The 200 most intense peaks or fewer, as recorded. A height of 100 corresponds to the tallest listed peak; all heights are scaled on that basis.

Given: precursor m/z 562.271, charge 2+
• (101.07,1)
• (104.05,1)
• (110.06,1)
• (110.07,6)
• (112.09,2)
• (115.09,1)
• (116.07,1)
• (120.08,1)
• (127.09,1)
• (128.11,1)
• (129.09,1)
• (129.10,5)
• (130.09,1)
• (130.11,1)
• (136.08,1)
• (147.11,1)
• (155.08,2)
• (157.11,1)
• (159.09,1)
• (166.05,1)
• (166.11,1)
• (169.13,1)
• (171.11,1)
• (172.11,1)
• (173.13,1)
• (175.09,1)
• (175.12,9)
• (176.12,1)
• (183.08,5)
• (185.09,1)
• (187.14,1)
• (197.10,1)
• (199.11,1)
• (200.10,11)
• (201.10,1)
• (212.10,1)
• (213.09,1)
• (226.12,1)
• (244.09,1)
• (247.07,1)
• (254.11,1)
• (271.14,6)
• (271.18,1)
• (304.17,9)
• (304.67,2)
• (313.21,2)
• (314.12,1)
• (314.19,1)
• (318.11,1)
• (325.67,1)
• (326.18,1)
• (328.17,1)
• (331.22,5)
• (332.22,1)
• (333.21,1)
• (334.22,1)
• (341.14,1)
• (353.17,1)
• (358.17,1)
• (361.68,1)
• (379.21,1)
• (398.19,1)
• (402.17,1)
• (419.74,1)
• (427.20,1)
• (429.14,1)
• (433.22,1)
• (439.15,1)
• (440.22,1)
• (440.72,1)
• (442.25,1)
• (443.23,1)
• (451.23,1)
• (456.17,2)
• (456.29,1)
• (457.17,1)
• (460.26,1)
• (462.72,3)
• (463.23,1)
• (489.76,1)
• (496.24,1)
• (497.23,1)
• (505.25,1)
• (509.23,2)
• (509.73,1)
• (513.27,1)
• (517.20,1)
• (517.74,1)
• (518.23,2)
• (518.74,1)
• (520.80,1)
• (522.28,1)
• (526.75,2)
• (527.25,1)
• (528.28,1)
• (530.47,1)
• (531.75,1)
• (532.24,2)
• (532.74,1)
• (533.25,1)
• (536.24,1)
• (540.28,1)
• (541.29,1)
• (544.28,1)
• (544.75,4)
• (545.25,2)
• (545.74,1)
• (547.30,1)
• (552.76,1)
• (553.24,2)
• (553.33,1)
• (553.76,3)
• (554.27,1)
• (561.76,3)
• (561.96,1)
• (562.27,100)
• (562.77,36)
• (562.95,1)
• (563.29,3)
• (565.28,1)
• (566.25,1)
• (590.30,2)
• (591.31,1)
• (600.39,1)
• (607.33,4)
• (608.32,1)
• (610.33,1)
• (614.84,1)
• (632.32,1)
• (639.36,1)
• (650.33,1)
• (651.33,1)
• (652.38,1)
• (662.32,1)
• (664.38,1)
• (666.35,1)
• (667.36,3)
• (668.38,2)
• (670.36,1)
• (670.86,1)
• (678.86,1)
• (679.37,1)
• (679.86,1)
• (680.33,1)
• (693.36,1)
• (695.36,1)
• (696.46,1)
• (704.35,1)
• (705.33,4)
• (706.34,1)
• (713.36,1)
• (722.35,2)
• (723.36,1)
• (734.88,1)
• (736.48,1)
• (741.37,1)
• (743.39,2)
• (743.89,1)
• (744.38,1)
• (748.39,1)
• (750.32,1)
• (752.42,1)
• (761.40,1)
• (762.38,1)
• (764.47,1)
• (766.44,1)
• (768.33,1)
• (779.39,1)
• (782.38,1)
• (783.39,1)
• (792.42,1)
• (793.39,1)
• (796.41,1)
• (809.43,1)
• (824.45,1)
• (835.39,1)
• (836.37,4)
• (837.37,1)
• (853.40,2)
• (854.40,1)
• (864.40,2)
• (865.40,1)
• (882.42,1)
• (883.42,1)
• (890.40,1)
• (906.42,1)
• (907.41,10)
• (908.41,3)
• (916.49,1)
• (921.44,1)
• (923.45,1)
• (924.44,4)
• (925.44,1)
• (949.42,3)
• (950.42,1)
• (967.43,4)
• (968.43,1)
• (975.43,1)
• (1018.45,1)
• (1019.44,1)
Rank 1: AQAMDFERR (0.99)
Elemental formula: C46H74N16O15S
Protein: Capsular exopolysaccharide family (Amuc_1413, B2UKW3)
Protein's organism: Akkermansia muciniphila
Observed mass: 1122.527 Da
Labelled peaks: 101.07 -> imm Q, 104.05 -> imm M, 112.09 -> imm R-NH3, 120.08 -> imm F, 157.11 -> y1-H2O, 172.11 -> a2, 175.12 -> y1, 183.08 -> b2-NH3, 200.10 -> b2, 201.10 -> b2 iso1, 247.07 -> internal MD, 254.11 -> b3-NH3, 271.14 -> b3, 304.17 -> y4 2+, 304.67 -> y4 2+ iso1, 313.21 -> y2-H2O, 314.19 -> y2-NH3, 318.11 -> internal AMD, 331.22 -> y2, 332.22 -> y2 iso1, 353.17 -> y5-NH3 2+, 361.68 -> y5 2+, 427.20 -> y6 2+, 433.22 -> internal FER, 442.25 -> y3-H2O, 443.23 -> y3-NH3, 460.26 -> y3, 462.72 -> y7 2+, 463.23 -> y7 2+ iso1, 517.74 -> y8-H2O 2+, 518.23 -> y8-NH3 2+, 518.74 -> y8-NH3 2+ iso1, 526.75 -> y8 2+, 527.25 -> y8 2+ iso1, 553.76 -> p-NH3 2+, 562.27 -> p 2+, 562.77 -> p 2+ iso1, 590.30 -> y4-NH3, 607.33 -> y4, 704.35 -> y5-H2O, 705.33 -> y5-NH3, 706.34 -> y5-NH3 iso1, 722.35 -> y5, 723.36 -> y5 iso1, 835.39 -> y6-H2O, 836.37 -> y6-NH3, 837.37 -> y6-NH3 iso1, 853.40 -> y6, 854.40 -> y6 iso1, 906.42 -> y7-H2O, 907.41 -> y7-NH3, 908.41 -> y7-NH3 iso1, 924.44 -> y7, 925.44 -> y7 iso1, 949.42 -> b8

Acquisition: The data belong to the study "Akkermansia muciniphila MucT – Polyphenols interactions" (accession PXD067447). Source species: Akkermansia muciniphila ATCC BAA-835. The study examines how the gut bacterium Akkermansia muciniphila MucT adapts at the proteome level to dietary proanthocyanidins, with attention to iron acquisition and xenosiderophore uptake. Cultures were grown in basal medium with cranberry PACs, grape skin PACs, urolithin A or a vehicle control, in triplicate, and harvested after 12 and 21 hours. Recorded for this sample: strain: MucT (ATCC BAA-835); material: cells; medium: basal medium; treatment: vehicle control; time: 12 h. Digest: trypsin. Recorded with HCD fragmentation (instrument: Orbitrap Exploris 480).